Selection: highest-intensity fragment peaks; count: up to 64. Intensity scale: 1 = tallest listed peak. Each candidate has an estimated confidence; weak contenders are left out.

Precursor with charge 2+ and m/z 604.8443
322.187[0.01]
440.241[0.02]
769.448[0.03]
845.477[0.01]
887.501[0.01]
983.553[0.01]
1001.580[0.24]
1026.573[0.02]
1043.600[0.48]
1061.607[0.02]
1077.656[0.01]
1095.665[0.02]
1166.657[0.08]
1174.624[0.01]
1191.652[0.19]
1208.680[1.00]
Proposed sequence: WPRPPPRRF - high, 90%
Formula: C58H85N19O10 | Calculated monoisotopic mass: 1207.6727 Da | Error: +1.1 ppm | Share of listed intensity explained: 72% | Bond coverage: 3 of 8 | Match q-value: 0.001 | Taxon: Homo sapiens | Observed mass: 1207.674 Da
Peak annotations: y2 at 322.19, y6 at 769.45, b3 at 440.24, b7 at 887.50, b8 at 1043.60, b8-NH3 at 1026.57, prec at 1208.68

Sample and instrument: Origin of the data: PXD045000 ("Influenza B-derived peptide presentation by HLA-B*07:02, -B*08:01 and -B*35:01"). The sample derives from Homo sapiens. Recorded for this sample: strain: C1R.B*07:02; material: B-lymphoblastoid cells; genotype: transfected with HLA-B*07:02; treatment: uninfected; extract: HLA class I peptides immunopurified with W6/32 antibody; fraction: pool 6. Enzyme: none (no digestion step). What were the spectra measured on? Q Exactive.